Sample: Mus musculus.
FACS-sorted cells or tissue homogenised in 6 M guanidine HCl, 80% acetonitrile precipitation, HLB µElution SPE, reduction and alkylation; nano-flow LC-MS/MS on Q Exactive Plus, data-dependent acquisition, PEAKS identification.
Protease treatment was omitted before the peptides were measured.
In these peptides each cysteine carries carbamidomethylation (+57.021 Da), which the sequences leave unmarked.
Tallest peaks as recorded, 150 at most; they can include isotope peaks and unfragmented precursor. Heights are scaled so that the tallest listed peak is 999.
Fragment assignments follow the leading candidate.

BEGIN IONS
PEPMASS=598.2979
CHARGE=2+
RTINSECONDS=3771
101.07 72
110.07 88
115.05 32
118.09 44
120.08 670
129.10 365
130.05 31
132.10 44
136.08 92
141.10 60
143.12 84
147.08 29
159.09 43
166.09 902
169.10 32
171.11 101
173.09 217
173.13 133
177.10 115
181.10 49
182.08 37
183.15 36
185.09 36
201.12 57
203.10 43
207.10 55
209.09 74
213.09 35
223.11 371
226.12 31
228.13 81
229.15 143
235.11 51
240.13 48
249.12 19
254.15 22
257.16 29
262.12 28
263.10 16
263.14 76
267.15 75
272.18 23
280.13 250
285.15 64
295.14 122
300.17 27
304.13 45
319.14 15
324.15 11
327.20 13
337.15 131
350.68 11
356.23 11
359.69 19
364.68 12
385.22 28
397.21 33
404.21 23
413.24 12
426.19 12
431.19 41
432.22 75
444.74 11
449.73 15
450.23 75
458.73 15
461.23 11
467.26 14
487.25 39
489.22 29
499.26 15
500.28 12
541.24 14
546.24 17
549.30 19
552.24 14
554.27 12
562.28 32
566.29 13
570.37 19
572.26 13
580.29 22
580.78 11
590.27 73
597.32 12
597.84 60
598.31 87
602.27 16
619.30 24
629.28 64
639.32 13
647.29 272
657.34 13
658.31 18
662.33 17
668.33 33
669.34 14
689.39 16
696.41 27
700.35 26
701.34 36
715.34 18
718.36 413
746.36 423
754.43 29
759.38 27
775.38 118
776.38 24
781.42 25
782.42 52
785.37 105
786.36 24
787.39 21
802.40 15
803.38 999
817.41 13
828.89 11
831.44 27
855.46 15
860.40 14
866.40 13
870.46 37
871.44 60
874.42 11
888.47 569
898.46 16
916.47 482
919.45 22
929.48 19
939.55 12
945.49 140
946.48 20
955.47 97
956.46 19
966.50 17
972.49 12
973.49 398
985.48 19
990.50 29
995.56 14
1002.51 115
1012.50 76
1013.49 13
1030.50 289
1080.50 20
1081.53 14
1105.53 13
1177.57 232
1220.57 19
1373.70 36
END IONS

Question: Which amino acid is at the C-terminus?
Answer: F, that is, phenylalanine.

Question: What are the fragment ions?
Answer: y1 (166.09), y2 (223.11), y3 (280.13), y5 (450.23), y6 (549.30), b5 (489.22), b6 (590.27), b7 (647.29), b7++ (324.15), b8 (746.36), b9 (803.38), b10 (916.47), b10++ (458.73), b11 (973.49), b11++ (487.25), b12 (1030.50), y3-H2O (262.12), b6-H2O (572.26), b7-H2O (629.28), b8-H2O++ (364.68), b9-H2O (785.37), b9-NH3 (786.36), b10-H2O (898.46), b10-H2O++ (449.73), b11-H2O (955.47), b11-NH3 (956.46), b12-H2O (1012.50), b12-NH3 (1013.49), a5 (461.23), a6 (562.28), a7 (619.30), a8 (718.36), a9 (775.38), a10 (888.47), a11 (945.49), a12 (1002.51), int. GG (115.05), int. GL-CO (143.12), int. GL (171.11), int. GLG (228.13), int. GLGG (285.15), int. GVGL (327.20), imm. F (120.08)

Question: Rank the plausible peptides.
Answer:
* RGSMGTGVGLGGF - high, 99%

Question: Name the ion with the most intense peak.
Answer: The peak at m/z 803.38 is assigned to b9, which represents the first 9 residues (RGSMGTGVG), charge 1+.

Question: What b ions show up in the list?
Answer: b5, b6, b7, b8, b9, b10, b11 and b12.

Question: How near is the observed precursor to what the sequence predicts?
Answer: -0.2 ppm, based on a calculated m/z of 598.2980.

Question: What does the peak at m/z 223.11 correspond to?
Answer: Ion: y2. m/z: 223.11. Corresponds to the last 2 residues (GF), charge 1+.